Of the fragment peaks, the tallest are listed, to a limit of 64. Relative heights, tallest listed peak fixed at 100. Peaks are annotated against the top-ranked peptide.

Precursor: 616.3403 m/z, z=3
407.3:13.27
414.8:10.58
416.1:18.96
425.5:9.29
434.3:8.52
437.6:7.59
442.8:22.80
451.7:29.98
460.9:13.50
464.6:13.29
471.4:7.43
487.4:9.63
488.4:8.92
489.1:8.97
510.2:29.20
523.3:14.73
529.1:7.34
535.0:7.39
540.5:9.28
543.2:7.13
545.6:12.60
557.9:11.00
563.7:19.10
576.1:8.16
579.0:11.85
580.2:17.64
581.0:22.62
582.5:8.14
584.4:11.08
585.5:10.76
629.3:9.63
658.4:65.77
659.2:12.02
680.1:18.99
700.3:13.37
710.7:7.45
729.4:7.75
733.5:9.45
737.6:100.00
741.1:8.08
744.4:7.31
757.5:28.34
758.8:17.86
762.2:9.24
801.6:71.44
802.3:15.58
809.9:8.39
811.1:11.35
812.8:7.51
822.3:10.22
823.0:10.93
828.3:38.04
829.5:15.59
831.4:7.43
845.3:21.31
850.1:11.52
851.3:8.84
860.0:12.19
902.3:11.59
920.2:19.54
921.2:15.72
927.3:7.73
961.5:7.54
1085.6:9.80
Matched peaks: y15++ = 737.6 | y16++ = 801.6 | y6 = 658.4 | y8 = 828.3 | b10++ = 510.2 | y7 = 757.5 | y17++ = 845.3 | y14++ = 680.1 | y8 isotope = 829.5 | b9++ = 460.9 | y9++ = 464.6 | y12++ = 579.0 | b16++ = 822.3 | y11 = 1085.6 | y13++ = 629.3 | b7 = 762.2 | b4 = 489.1 | y9 = 927.3 | b8-H2O = 831.4 | b7-H2O = 744.4 | y11++ = 543.2
Shortlist: {"[+57.0215]-TSKDTTASAVAVGLRQGK": "moderate, 80%"}
Precursor neutral mass: 1845.999 Da

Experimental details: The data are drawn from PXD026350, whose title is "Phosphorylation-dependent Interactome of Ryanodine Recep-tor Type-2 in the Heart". The sample analysed here came from Mus musculus. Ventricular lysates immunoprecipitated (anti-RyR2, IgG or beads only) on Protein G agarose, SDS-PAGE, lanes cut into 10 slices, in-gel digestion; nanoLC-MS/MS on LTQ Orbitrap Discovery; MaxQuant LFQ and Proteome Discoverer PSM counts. Sample conditions: material: heart ventricle lysate. Proteins were cut into peptides with trypsin. Mass spectrometer LTQ Orbitrap Discovery, fragmentation CID. Fragment masses are of low resolution, good to about 0.5 m/z.